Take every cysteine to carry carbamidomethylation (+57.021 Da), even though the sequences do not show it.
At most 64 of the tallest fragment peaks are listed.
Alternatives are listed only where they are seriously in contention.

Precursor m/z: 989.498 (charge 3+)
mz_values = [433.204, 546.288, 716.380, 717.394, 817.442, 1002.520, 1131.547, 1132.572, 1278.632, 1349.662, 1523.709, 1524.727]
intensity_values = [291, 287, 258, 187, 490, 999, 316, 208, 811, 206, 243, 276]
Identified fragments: y3 +EER 433.204, y4 +I 546.288, y7 +TGI 817.442, y9 +GQ 1002.520, y11 +FE 1278.632, y12 +A 1349.662
ID: TTSLQNAIANSSAAISSAFEGQTGIIEER 90%
Mods: none
Elemental formula: C124H204N36O48
Theoretical neutral mass: 2965.4629 Da
Bonds covered: 6 of 28
Source protein: Kinesin (BruAb1_1029, Q57DA5)
Residues: 817-845
Species: Brucella abortus
Measured neutral mass: 2965.472 Da
Order not shown by the fragments: T1-S17, F19-E20, G21-Q22, T23-I25, E27-R29

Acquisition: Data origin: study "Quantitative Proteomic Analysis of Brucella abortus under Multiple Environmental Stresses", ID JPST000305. The sample under study is from Brucella abortus. Brucella abortus was exposed for 3 h to seven single stresses (serum, nutrient starvation, acid/heat/salt/osmotic, peroxide/nitric oxide, oxygen deficiency, iron limitation, polymyxin B) and a combined multi-stress, then compared with a control grown in tryptic soy broth. Label-free proteomics quantified the proteome changes, with two biological and two technical replicates per condition. Protease: trypsin. Mass spectrometer: Q Exactive.